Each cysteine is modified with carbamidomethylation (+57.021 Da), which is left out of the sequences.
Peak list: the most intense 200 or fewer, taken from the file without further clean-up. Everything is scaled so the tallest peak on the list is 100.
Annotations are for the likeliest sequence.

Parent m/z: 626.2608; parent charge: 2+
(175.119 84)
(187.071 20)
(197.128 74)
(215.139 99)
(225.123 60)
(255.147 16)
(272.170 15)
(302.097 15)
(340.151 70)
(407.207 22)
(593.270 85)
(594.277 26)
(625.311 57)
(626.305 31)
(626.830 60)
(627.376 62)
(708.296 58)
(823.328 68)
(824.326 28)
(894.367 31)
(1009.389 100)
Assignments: 175.119 -> y1, 407.207 -> y3, 593.270 -> y5, 708.296 -> y6, 823.328 -> y7, 894.367 -> y8, 1009.389 -> y9, 225.123 -> b2-H2O, 340.151 -> b3-H2O, 215.139 -> a2, 187.071 -> internal DA, 302.097 -> internal DAD, 594.277 -> y5 13C, 824.326 -> y7 13C
Top candidate: ELDADDGEMTR (0.99)
PTMs: none
Matched intensity: 71%
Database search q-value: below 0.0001
Species: Ruegeria pomeroyi
Precursor neutral mass: 1250.507 Da
Stretches of unproven order: E1-L2, G7-E8, M9-T10

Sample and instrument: The study covers Alteromonas macleodii and Ruegeria pomeroyi DSS-3. Experimental condition: strain: DSS-3; material: cells; medium: acetate. Cleaved with trypsin. Acquired on Orbitrap Fusion.